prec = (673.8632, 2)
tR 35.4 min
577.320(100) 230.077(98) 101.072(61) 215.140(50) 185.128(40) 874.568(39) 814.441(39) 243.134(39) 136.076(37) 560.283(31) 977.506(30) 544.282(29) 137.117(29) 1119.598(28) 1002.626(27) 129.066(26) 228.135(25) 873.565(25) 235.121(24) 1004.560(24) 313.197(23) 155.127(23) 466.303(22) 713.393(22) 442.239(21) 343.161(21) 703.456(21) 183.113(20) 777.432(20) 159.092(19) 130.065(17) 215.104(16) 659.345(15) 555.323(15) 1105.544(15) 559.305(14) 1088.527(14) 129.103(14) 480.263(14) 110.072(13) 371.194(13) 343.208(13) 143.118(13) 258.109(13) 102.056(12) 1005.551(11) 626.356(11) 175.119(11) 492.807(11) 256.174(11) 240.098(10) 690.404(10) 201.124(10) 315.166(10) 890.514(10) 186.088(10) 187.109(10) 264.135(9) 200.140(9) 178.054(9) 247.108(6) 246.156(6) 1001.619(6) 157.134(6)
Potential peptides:
1. GAVDGGLSIPHSTK(+8.01) (confident)
Modified residues: a heavy SILAC label on K14
Chemical formula: C51[13C]6H95N15[15N]2O20
Source protein: Large ribosomal subunit protein uL18 (RPL5, P46777)
Marked peaks:
155.127 y_1 +K(+8.01)
256.174 y_2 +T
343.208 y_3 +S
480.263 y_4 +H
577.320 y_5 +P
690.404 y_6 +I
777.432 y_7 +S
890.514 y_8 +L
1004.560 y_10 +GG
1119.598 y_11 +D
129.066 b_2 +GA
228.135 b_3 +V
343.161 b_4 +D
137.117 y_1-18
559.305 y_5-18
101.072 a_2
200.140 a_3
315.166 a_4
230.077 DGG internal
110.072 imm(H)

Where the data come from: Proteolysis was carried out with trypsin. Acquired on Q Exactive with HCD.